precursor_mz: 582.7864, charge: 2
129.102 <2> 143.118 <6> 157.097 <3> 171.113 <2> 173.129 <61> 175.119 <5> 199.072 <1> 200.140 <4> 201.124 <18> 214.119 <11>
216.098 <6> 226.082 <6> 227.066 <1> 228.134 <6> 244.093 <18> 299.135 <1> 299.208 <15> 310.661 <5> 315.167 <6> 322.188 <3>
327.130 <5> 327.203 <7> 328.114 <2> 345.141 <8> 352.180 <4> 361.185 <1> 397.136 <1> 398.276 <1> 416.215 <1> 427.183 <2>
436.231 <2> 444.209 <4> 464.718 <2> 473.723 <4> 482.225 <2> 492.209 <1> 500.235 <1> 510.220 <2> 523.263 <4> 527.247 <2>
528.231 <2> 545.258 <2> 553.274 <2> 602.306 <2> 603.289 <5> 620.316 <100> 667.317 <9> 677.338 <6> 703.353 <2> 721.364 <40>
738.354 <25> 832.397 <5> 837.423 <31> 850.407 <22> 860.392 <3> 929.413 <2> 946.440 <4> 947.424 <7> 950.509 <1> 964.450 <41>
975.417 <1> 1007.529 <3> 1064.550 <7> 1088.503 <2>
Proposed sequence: SLNETPSNFR
Confidence: secure
Alternative assignments: none
Modified residues: none | Share of listed intensity explained: 72% | Bond coverage: 8 of 9 | Protein: Carbamoyl phosphate synthase small chain (carA, A0AA86E0F3) | Residues: 85-94 | Observed mass: 1163.558 Da | Stretches of unproven order: S1-L2
Interpreted peaks: 620.316 is y5, 173.129 is a2, 964.450 is y8, 721.364 is y6, 850.407 is y7, 244.093 is int NE, 201.124 is b2, 345.141 is int NET, 947.424 is y8-NH3, 226.082 is int NE-H2O, 315.167 is b3, 228.134 is int LN, 216.098 is int NE-CO, 175.119 is y1, 832.397 is y7-H2O, 327.130 is int NET-H2O, 603.289 is y5-NH3, 310.661 is y5 2+, 523.263 is y4, 946.440 is y8-H2O, 444.209 is b4, 200.140 is int LN-CO, 352.180 is y6-H2O 2+, 473.723 is y8-H2O 2+, 322.188 is y2, 545.258 is b5, 602.306 is y5-H2O, 527.247 is b5-H2O, 427.183 is b4-NH3, 703.353 is y6-H2O, 528.231 is b5-NH3, 436.231 is y3, 361.185 is y6 2+, 416.215 is a4, 299.135 is int PSN
Apparently also in the isolation window: VGGIVANNTYR, charge 2, m/z 582.31; its peaks: 157.097 is b2, 214.119 is b3, 327.203 is b4, 553.274 is y4, 667.317 is y5, 738.354 is y6, 837.423 is y7, 950.509 is y8, 1007.529 is y9, 1064.550 is y10

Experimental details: Species in the dataset: Sulfurospirillum multivorans and Sulfurospirillum cavolei NBRC 109482. Sample conditions: material: cells; extract: crude extract, short SDS gel cleanup. Enzyme: trypsin. The spectra come from Orbitrap Fusion, and fragmentation was by HCD.